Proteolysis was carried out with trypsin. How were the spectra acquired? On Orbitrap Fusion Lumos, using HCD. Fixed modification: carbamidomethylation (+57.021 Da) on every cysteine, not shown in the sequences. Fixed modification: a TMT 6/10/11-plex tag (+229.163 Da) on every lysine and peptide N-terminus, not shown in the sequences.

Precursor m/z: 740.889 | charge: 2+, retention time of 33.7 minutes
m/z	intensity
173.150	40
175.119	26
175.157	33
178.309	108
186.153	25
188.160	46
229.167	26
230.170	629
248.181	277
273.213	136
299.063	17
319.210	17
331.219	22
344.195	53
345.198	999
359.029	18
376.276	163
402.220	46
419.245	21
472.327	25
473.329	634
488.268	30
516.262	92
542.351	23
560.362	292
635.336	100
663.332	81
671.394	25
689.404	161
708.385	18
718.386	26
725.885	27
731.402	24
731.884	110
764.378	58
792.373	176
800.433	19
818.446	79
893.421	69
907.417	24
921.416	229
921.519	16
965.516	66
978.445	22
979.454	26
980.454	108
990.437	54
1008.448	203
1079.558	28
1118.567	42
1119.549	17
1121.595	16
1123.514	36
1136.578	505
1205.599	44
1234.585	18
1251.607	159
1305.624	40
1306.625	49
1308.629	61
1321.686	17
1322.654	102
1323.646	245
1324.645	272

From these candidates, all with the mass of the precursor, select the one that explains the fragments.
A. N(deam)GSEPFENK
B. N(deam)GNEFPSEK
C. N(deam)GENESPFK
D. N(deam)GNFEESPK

(D)

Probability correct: 0.99
Marked peaks: 376.276 is y1 +K, 473.329 is y2 +P, 560.362 is y3 +S, 689.404 is y4 +E, 818.446 is y5 +E, 965.516 is y6 +F, 1079.558 is y7 +N, 1136.578 is y8 +G, 345.198 is b1 +N(deam), 402.220 is b2 +G, 516.262 is b3 +N, 663.332 is b4 +F, 792.373 is b5 +E, 921.416 is b6 +E, 1008.448 is b7 +S, 542.351 is y3-H2O, 671.394 is y4-H2O, 800.433 is y5-H2O, 1118.567 is y8-H2O, 1119.549 is y8-NH3, 990.437 is b7-H2O, 488.268 is a3, 635.336 is a4, 764.378 is a5, 893.421 is a6, 980.454 is a7, 731.884 is prec-H2O++, 230.170 is whole tag